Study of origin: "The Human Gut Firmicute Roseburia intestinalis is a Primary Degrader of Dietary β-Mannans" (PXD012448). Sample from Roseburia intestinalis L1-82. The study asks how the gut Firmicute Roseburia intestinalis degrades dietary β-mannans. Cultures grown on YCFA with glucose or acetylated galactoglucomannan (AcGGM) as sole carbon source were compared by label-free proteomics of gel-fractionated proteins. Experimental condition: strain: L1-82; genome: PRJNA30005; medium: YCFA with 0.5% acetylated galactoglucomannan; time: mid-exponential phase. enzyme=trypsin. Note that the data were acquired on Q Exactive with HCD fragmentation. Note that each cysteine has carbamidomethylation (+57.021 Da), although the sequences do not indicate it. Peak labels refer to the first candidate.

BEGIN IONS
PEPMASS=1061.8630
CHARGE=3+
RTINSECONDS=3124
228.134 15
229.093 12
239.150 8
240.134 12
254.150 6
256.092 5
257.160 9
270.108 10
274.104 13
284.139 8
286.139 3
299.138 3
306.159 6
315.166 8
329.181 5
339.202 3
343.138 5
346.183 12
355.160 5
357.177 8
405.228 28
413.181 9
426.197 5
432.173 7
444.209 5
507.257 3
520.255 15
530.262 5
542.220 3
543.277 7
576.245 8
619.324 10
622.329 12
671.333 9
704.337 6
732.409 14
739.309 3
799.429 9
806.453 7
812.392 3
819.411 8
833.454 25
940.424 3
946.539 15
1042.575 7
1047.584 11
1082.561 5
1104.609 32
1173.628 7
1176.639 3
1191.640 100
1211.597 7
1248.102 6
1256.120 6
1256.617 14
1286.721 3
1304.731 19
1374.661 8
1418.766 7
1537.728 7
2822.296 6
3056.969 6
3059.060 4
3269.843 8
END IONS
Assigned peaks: 306.159 is y2 +MR | 405.228 is y3 +V | 520.255 is y4 +D | 619.324 is y5 +V | 732.409 is y6 +L | 833.454 is y7 +T | 946.539 is y8 +L | 1047.584 is y9 +T | 1104.609 is y10 +G | 1191.640 is y11 +S | 1304.731 is y12 +I | 1418.766 is y13 +N | 228.134 is b3 +AVG | 357.177 is b4 +E | 444.209 is b5 +S | 543.277 is b6 +V | 671.333 is b7 +Q | 799.429 is b8 +K | 1082.561 is b10 +PW | 1211.597 is b11 +E | 1374.661 is b12 +Y | 1537.728 is b13 +Y | 940.424 is b16 2+ +NNN | 1173.628 is y11-H2O | 1286.721 is y12-H2O | 426.197 is b5-H2O | 329.181 is a4 | 229.093 is internal NN | 256.092 is internal GES-H2O | 257.160 is internal QK | 274.104 is internal GES | 284.139 is internal PW | 286.139 is internal VGE | 315.166 is internal SVQ | 343.138 is internal NNN | 413.181 is internal PWE | 576.245 is internal PWEY | 739.309 is internal PWEYY
Putative peptide: AVGESVQKPWEYYNNNISGTLTLVDVMR
Conf.: high
Alternatives: nothing close
Formula: C141H219N37O45S | Error: -1.1 ppm | Explained intensity: 73% | Bonds covered: 22 of 27 | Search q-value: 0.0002 | Neutral mass: 3182.567 Da